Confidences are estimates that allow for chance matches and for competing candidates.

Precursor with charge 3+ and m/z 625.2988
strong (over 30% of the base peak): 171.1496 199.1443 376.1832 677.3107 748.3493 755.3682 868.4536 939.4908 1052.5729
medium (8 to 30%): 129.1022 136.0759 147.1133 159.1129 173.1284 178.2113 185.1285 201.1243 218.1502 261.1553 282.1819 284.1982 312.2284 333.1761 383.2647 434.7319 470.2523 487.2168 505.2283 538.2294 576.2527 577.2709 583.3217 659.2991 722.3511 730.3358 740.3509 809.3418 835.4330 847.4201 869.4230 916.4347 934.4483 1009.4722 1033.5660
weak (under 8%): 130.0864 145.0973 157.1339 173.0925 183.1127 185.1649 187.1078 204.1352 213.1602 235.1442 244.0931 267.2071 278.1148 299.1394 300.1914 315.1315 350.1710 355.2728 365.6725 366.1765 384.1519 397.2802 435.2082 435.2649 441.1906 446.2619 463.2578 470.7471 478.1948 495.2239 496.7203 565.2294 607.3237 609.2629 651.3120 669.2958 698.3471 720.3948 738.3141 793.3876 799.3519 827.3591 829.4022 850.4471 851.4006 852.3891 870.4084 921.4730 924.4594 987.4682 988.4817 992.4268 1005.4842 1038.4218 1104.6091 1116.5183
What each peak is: y8 at 748.3493, y7 at 677.3107, y4 at 376.1832, y10 at 934.4483, y5 at 505.2283, y3 at 261.1553, y6 at 576.2527, b6-H2O at 722.3511, y8-H2O at 730.3358, b9-H2O at 1009.4722, b3-H2O at 282.1819, y10-H2O at 916.4347, b2 at 201.1243, y9 at 847.4201, Y immonium at 136.0759, y1 at 147.1133, a2 at 173.1284, y5-H2O at 487.2168, y1-H2O at 129.1022, b6 at 740.3509, y7-H2O at 659.2991, int NEA at 315.1315, y11 at 1005.4842, int NE at 244.0931, y12-H2O at 1116.5183, int AT at 173.0925, y1-NH3 at 130.0864, b7-NH3 at 852.3891, int SVY at 350.1710, b7-H2O at 851.4006, int AT-CO at 145.0973, b4 at 463.2578, b3 at 300.1914, int YN at 278.1148, int YNEA at 478.1948, y9-H2O at 829.4022, b2-H2O at 183.1127, y2 at 204.1352, y8-H2O++ at 365.6725, y11-H2O at 987.4682, y2-NH3 at 187.1078
Best hit: ISVYYNEASVATAEN[Deamidated]GGK
Est. probability: 99%
Not ruled out: none found
PTMs: deamidation on N15
Calculated mass: 1872.8741 Da
Precursor error: +0.2 ppm
Intensity explained: 45%
Backbone bonds with an ion: 15 of 17
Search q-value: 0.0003
Measured neutral mass: 1872.875 Da
Residues the ladder does not order: I1-S2, Y5-N6

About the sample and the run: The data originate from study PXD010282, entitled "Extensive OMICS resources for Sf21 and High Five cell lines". Species in the dataset: Spodoptera frugiperda and Trichoplusia ni. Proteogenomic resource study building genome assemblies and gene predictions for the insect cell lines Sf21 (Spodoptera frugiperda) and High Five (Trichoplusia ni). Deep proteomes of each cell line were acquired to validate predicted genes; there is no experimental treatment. Experimental condition: strain: High Five; material: cells; extract: tryptic peptides, high pH reversed-phase prefractionated; method: MaxQuant Andromeda peak list, HCD FTMS. Digestion was done with trypsin. Fragment peaks have been charge-reduced to 1+ wherever their charge could be determined.